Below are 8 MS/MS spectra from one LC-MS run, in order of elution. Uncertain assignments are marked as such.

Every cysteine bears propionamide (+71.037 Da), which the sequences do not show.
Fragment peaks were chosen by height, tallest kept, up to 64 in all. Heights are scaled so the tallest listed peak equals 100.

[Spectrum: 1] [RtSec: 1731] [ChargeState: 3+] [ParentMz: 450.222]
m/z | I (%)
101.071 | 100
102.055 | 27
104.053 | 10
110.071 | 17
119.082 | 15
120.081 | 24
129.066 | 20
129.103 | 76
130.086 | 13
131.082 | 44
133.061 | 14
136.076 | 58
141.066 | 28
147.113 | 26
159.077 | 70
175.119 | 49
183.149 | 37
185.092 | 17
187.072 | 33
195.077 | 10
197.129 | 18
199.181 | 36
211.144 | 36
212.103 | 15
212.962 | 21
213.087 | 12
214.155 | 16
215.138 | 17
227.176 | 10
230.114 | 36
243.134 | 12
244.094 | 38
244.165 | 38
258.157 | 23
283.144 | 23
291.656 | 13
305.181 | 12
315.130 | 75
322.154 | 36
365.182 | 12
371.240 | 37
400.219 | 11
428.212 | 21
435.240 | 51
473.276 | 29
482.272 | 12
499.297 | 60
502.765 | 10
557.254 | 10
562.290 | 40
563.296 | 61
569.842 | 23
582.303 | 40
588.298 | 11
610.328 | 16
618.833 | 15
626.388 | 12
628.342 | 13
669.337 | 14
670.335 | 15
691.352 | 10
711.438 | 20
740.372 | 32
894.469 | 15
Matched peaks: 101.071 [immonium Q]; 315.130 [b3]; 159.077 [a2]; 563.296 [y4]; 499.297 [y4-CH4SO]; 435.240 [y3]; 175.119 [y1]; 371.240 [y3-CH4SO]; 322.154 [y2]; 187.072 [b2]; 102.055 [immonium E]; 258.157 [y2-CH4SO]; 428.212 [b4]; 400.219 [a4]; 691.352 [y5]; 104.053 [immonium M]; 557.254 [b5]
Match: ADQIETQQLM(ox)R [99%]
Calculated mass: 1347.6453 Da
Share of listed intensity explained: 39%
Backbone bonds with an ion: 9 of 10
Measured neutral mass: 1347.644 Da

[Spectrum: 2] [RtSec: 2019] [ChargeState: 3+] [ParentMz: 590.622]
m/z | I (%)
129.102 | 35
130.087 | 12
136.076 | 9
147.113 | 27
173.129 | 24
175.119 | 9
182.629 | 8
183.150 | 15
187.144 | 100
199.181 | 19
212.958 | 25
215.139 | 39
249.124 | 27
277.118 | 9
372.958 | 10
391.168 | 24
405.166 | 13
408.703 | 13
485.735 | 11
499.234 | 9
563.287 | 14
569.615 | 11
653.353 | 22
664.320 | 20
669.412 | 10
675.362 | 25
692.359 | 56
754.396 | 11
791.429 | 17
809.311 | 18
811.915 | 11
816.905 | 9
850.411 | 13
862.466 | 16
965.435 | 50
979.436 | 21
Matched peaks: 692.359 [y7]; 129.102 [y1-H2O]; 147.113 [y1]; 979.436 [b8]; 791.429 [y8]; 862.466 [y9]; 405.166 [b6^2+]; 130.087 [y1-NH3]; 811.915 [y15^2+]; 754.396 [y14^2+]
Match: M(ox)DENRFVAVTSTNAAK [90%]
Calculated mass: 1768.8414 Da
Share of listed intensity explained: 29%
Backbone bonds with an ion: 7 of 15
Measured neutral mass: 1768.844 Da

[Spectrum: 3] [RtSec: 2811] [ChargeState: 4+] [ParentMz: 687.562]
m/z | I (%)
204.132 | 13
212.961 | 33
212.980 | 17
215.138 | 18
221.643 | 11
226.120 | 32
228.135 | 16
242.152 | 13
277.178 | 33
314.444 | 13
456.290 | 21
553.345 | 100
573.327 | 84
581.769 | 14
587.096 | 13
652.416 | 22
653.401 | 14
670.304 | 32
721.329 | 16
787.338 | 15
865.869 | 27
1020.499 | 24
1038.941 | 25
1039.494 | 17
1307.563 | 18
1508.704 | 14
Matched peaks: 573.327 [y5]; 670.304 [b11^2+]; 865.869 [b14^2+]; 721.329 [b6]
Match: YRDSAQKDDM(ox)IFEDCGNVPSELK [60%]; alternatively anything else [40%]
Measured neutral mass: 2746.219 Da

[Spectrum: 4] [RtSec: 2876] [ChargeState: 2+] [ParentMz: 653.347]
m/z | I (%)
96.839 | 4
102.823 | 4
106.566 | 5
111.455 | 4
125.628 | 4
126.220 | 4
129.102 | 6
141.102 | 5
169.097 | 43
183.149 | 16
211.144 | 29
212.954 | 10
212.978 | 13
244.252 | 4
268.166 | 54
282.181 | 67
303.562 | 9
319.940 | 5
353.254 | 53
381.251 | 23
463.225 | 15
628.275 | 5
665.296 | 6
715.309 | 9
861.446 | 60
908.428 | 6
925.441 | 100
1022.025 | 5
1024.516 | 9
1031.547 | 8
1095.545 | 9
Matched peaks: 925.441 [y8]; 282.181 [b3]; 861.446 [y8-CH4SO]; 268.166 [internal PAV]; 353.254 [a4]; 169.097 [internal PA]; 211.144 [b2]; 381.251 [b4]; 183.149 [a2]; 463.225 [y8^2+]; 1095.545 [y10]; 1024.516 [y9]; 715.309 [y6]; 1031.547 [y10-CH4SO]; 129.102 [y1-H2O]; 908.428 [y8-NH3]; 665.296 [internal PLSGM(ox)Y]; 628.275 [y5]; 141.102 [internal PA-CO]
Match: LPAVPLSGM(ox)YNK [90%]
Calculated mass: 1304.6799 Da
Share of listed intensity explained: 88%
Backbone bonds with an ion: 5 of 11
Measured neutral mass: 1304.679 Da

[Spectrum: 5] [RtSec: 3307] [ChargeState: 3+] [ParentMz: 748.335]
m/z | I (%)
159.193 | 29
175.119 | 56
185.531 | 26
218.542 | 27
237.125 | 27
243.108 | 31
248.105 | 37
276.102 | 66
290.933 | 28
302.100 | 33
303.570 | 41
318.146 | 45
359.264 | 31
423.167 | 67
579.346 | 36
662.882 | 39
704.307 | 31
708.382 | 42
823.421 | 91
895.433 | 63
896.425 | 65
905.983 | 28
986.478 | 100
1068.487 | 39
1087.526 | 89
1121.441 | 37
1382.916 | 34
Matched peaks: 986.478 [y8]; 823.421 [y7]; 1087.526 [y9]; 423.167 [b3]; 276.102 [b2]; 708.382 [y6]; 248.105 [a2]; 579.346 [y5]; 359.264 [y3]; 243.108 [internal QGG]
Match: TCFYAEQGGQTYDEGYLVK [90%]
Calculated mass: 2241.9888 Da
Share of listed intensity explained: 48%
Backbone bonds with an ion: 8 of 18
Measured neutral mass: 2241.983 Da

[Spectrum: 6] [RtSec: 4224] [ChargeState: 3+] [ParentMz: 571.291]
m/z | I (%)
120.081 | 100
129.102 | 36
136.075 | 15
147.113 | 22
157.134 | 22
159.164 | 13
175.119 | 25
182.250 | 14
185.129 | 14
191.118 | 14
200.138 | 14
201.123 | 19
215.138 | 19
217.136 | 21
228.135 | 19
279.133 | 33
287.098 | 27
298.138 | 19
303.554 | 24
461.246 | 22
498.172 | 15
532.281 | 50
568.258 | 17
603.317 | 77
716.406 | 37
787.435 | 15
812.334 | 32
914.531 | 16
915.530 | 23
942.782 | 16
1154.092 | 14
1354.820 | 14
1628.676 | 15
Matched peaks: 603.317 [y6]; 532.281 [y5]; 716.406 [y7]; 812.334 [b8]; 287.098 [b3]; 175.119 [y1]; 461.246 [y4]; 298.138 [internal PAE]; 787.435 [y8]
Match: DGNLDPAELAIAASAQR [99%]
Calculated mass: 1710.8537 Da
Share of listed intensity explained: 36%
Backbone bonds with an ion: 8 of 16
Measured neutral mass: 1710.851 Da

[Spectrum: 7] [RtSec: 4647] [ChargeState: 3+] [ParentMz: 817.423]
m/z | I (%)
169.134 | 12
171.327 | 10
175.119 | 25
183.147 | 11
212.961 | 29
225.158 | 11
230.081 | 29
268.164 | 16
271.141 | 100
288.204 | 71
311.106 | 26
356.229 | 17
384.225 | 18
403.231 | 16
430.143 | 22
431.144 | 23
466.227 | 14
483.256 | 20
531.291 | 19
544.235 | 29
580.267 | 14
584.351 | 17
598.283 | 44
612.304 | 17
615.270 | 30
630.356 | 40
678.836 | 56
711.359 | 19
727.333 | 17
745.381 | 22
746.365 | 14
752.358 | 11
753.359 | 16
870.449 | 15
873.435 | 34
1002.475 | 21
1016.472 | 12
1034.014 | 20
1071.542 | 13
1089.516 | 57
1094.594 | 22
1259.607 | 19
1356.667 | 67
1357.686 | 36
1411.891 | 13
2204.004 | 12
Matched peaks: 271.141 [b3]; 288.204 [y2]; 1356.667 [y12]; 1089.516 [y9]; 678.836 [y12^2+]; 598.283 [internal PGTQVD]; 630.356 [y5]; 873.435 [y7]; 175.119 [y1]; 1094.594 [b11]; 745.381 [y6]; 1002.475 [y8]; 483.256 [internal PGTQV]; 1034.014 [y19^2+]; 1259.607 [y11]; 531.291 [y4]; 384.225 [b4]; 356.229 [a4]; 403.231 [y3]; 268.164 [internal LPG]
Match: GVNLPGTQVDLPGLSEQDVQDLR [99%]
Calculated mass: 2449.2449 Da
Share of listed intensity explained: 60%
Backbone bonds with an ion: 13 of 22
Measured neutral mass: 2449.247 Da

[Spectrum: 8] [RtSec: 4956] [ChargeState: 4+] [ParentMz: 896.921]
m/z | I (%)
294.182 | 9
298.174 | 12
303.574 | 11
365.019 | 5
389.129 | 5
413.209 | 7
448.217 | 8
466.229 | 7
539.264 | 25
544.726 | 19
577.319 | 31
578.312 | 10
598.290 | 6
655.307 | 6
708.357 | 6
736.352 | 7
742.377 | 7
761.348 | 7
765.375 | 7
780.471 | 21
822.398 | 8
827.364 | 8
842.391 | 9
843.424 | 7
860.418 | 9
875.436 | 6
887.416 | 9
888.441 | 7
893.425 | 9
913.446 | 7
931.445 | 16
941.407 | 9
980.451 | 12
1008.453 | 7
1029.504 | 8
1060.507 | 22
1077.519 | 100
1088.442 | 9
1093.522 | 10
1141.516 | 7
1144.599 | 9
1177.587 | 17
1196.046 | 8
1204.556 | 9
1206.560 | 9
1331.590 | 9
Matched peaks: 1077.519 [y9]; 577.319 [y4]; 539.264 [y9^2+]; 1060.507 [b10-H2O]; 1177.587 [b11]; 931.445 [b9]; 980.451 [y8]; 298.174 [internal PIS]; 842.391 [b8-H2O]; 860.418 [b8]; 1206.560 [y10]; 294.182 [y2]; 1204.556 [y21^2+]; 893.425 [y7]; 448.217 [b4]; 1196.046 [y21-NH3^2+]; 822.398 [y6]; 913.446 [b9-H2O]; 761.348 [b7]; 708.357 [y5]
Match: IGYNPDTVAFVPISGWNGDDM(ox)LEPSANMPWFK [75%]; alternatively anything else [25%]
Measured neutral mass: 3583.655 Da

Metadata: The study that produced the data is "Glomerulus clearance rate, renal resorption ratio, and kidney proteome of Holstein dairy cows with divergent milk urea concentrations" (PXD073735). Sample origin: Bos taurus. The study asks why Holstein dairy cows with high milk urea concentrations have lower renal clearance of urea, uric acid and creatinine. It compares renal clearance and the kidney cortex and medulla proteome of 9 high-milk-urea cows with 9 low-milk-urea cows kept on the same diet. Recorded for this sample: strain: German Holstein; material: kidney cortex and medulla; medium: total mixed ration, 15% crude protein. Digestion of the proteins employed trypsin. Acquired on Q Exactive HF.